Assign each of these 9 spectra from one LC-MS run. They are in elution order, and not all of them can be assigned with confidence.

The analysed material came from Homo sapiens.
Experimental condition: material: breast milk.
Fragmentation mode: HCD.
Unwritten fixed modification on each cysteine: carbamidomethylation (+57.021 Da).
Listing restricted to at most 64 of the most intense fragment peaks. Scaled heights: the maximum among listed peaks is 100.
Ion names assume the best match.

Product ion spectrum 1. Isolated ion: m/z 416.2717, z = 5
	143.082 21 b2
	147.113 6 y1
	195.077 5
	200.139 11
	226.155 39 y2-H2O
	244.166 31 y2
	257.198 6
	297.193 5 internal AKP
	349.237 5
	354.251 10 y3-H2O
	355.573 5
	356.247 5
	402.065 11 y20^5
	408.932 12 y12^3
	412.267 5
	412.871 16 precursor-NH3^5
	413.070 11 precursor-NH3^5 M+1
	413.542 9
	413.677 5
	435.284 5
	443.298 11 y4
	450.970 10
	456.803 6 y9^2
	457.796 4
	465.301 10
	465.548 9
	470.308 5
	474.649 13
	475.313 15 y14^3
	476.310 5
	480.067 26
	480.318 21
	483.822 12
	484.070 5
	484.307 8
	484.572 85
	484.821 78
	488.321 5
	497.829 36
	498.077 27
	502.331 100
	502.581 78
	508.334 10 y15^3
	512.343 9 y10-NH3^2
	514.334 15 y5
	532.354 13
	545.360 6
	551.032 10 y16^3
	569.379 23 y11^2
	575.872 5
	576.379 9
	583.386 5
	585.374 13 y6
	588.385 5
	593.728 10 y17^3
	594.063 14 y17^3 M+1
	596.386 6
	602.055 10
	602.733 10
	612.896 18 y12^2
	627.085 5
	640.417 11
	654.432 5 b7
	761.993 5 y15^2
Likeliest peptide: AAGVKKVAKSPKKAKAAAKPK - 99%
Calculated mass: 2076.3259 Da
Cleavages seen: 14 of 20

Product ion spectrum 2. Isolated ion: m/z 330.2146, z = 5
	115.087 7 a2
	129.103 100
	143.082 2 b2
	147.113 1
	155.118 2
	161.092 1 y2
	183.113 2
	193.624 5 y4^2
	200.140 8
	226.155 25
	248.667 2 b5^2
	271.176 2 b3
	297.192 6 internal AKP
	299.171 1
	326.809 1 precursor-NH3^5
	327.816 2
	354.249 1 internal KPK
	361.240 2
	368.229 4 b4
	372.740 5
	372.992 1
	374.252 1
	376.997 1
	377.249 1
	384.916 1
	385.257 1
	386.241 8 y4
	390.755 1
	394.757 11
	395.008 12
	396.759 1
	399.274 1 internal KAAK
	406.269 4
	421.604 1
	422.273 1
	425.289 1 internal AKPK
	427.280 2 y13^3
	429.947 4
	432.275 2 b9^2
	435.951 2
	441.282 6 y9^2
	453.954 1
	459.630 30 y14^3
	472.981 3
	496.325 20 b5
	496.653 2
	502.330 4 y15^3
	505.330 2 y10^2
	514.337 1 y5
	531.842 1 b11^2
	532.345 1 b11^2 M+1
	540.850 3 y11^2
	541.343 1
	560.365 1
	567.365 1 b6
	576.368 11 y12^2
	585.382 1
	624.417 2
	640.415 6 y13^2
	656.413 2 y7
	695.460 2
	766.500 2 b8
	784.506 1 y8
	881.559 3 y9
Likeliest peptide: AAKPKAAKPKAAKPKAA - 99%
Calculated mass: 1646.0355 Da
Cleavages seen: 13 of 16

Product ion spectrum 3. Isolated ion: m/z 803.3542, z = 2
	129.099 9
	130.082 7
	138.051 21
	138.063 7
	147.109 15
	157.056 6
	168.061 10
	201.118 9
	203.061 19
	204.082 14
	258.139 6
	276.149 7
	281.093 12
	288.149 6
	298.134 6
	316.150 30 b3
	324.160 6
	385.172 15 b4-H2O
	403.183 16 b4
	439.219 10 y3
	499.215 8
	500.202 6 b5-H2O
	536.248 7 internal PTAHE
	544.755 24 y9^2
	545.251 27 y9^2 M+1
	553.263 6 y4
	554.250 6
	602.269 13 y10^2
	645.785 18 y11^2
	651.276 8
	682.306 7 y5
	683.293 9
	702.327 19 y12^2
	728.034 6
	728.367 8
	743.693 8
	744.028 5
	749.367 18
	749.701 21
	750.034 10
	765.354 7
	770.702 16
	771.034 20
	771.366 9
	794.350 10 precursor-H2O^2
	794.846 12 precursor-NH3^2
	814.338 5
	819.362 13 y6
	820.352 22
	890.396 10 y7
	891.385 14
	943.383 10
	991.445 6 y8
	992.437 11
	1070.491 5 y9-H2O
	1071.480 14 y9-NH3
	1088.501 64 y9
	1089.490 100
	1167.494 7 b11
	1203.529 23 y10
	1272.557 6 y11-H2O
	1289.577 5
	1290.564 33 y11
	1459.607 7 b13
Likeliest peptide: SDISN(deam)PTAHENYEK - 85% or SDISNPTAHEN(deam)YEK - 15%
Calculated mass: 1604.6954 Da
Cleavages seen: 11 of 13

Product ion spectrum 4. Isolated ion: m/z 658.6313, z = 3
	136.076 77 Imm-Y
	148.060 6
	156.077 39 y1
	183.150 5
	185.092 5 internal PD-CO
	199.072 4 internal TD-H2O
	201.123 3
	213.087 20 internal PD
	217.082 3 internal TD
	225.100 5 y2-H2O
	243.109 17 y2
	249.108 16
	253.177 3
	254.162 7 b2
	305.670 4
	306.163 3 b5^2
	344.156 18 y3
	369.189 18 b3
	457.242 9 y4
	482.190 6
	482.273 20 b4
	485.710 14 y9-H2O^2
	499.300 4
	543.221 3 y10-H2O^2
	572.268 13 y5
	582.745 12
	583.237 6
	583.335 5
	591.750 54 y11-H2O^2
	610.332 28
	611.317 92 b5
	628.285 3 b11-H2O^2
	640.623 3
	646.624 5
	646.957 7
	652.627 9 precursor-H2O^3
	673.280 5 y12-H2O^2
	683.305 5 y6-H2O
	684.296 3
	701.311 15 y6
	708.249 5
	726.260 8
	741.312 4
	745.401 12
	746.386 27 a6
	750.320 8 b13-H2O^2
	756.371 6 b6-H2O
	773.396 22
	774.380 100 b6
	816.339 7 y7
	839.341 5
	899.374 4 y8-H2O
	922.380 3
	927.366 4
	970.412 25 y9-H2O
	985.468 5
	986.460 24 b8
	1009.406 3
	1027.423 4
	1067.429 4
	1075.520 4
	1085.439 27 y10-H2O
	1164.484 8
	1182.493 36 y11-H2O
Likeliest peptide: RPDIQ(deam)YPDATDEDITSH - 98%
Calculated mass: 1972.8650 Da
Cleavages seen: 13 of 16

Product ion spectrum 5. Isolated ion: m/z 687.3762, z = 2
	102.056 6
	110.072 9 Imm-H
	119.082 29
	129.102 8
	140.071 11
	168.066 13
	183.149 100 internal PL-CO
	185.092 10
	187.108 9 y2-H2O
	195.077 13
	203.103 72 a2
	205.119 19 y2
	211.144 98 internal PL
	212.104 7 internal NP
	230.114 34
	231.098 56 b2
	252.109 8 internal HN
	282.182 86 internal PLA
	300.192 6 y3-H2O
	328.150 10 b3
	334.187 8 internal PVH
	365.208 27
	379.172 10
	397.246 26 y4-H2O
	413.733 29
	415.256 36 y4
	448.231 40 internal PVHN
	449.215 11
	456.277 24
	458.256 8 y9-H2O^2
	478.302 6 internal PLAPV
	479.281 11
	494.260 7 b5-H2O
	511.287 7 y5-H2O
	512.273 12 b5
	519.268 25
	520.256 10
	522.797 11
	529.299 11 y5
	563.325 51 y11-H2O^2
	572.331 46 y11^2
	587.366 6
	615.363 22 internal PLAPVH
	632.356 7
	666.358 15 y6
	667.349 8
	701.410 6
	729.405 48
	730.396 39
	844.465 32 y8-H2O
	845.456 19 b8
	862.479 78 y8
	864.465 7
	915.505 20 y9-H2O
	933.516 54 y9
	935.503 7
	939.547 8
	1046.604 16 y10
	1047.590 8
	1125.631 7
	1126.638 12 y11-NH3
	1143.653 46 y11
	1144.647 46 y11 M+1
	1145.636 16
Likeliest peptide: TQ(deam)PLAPVHNPISV - 99%
Calculated mass: 1372.7351 Da
Cleavages seen: 8 of 12

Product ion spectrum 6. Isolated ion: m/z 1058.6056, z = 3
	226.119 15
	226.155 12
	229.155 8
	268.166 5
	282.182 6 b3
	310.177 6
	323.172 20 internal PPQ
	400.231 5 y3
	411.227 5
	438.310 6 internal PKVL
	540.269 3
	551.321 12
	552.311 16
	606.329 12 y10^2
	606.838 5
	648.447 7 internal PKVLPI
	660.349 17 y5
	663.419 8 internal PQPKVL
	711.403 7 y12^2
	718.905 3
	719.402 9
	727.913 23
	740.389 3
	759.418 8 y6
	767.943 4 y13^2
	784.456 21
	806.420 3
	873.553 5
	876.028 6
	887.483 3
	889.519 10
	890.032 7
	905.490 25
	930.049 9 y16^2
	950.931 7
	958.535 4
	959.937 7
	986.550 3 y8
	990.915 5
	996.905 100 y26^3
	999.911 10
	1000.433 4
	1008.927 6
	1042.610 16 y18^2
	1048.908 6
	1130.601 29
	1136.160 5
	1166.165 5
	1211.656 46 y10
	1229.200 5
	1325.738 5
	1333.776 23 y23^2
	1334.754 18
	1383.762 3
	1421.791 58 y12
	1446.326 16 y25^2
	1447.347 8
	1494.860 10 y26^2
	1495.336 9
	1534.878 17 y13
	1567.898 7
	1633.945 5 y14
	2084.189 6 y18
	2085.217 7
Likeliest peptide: ALPPQPLWSVPQPKVLPIPQQVVPYPQR with an M+1 precursor - 85% or none of these - 15%
Calculated mass: 3171.7961 Da
Cleavages seen: 13 of 27

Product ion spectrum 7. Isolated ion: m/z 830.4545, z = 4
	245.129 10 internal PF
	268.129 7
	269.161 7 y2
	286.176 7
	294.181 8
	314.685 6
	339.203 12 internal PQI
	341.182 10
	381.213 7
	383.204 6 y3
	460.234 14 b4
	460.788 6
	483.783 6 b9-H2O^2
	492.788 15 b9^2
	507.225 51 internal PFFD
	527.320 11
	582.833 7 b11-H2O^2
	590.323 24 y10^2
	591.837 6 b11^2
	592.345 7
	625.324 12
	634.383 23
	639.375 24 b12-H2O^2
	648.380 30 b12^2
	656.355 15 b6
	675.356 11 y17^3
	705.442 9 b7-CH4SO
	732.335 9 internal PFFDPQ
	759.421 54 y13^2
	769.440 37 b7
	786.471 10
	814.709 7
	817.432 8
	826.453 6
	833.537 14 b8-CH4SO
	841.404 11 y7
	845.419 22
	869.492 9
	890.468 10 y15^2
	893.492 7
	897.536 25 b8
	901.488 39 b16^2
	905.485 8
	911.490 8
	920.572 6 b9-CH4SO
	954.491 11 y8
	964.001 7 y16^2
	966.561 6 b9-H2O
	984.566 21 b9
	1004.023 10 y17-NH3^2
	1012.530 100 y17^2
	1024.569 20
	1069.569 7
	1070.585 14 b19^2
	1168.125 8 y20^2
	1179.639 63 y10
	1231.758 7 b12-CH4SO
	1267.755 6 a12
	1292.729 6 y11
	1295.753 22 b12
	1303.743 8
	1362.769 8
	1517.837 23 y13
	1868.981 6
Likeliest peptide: GRVM(ox)PVLKSPTIPFFDPQIPKLTDLENLH - 99%
Calculated mass: 3317.7846 Da
Cleavages seen: 16 of 28

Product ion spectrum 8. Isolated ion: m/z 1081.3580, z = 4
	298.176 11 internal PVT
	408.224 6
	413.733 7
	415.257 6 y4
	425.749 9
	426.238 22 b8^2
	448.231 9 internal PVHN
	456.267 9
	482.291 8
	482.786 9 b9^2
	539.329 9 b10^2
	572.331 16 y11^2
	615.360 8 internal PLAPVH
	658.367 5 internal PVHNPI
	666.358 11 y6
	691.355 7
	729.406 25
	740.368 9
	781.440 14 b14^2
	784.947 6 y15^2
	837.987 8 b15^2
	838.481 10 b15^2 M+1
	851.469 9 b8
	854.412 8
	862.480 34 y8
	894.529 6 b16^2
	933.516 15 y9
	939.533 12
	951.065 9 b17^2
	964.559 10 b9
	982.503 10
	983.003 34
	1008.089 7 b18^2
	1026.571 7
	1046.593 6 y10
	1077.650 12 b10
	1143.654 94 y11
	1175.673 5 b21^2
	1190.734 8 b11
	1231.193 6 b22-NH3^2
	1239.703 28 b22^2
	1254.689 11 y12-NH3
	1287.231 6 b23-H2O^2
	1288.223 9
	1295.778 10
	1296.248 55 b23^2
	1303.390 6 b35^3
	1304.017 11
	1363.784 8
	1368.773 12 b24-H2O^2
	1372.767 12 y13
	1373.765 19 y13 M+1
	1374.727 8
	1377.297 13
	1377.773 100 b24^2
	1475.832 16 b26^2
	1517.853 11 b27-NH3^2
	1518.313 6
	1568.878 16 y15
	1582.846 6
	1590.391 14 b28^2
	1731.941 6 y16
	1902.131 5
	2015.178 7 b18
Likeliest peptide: QRAVPVQ(deam)ALLLNQELLLNPTHQIYPVTQPLAPVHNPISV - 55% or Q(deam)RAVPVQALLLNQELLLNPTHQIYPVTQPLAPVHNPISV - 40%

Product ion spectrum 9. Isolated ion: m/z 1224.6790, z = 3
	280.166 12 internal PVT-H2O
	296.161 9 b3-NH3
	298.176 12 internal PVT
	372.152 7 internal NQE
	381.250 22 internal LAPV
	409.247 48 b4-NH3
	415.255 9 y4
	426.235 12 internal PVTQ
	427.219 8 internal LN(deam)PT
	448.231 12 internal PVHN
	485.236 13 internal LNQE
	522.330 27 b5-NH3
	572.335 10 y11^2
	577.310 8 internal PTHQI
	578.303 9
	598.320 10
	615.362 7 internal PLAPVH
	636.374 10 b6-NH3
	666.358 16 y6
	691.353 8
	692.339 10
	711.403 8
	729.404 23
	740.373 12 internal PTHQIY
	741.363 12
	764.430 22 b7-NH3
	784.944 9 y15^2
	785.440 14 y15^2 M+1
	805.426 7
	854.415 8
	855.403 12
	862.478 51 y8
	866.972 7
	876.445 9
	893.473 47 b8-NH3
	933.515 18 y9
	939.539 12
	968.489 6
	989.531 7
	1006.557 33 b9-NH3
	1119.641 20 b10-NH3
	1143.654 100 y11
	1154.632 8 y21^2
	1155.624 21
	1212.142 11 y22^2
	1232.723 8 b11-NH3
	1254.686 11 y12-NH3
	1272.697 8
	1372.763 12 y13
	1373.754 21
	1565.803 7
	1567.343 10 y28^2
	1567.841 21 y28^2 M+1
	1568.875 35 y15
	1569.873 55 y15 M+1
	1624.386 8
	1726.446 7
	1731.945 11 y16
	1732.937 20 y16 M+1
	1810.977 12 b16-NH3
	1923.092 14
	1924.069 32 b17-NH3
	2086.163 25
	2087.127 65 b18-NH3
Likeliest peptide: QALLLNQELLLN(deam)PTHQIYPVTQPLAPVHNPISV - 50% or QALLLNQELLLNPTHQIYPVTQ(deam)PLAPVHNPISV - 15% or QALLLN(deam)QELLLNPTHQIYPVTQPLAPVHNPISV - 10% or QALLLNQ(deam)ELLLNPTHQIYPVTQPLAPVHNPISV - 5% or none of these - 20%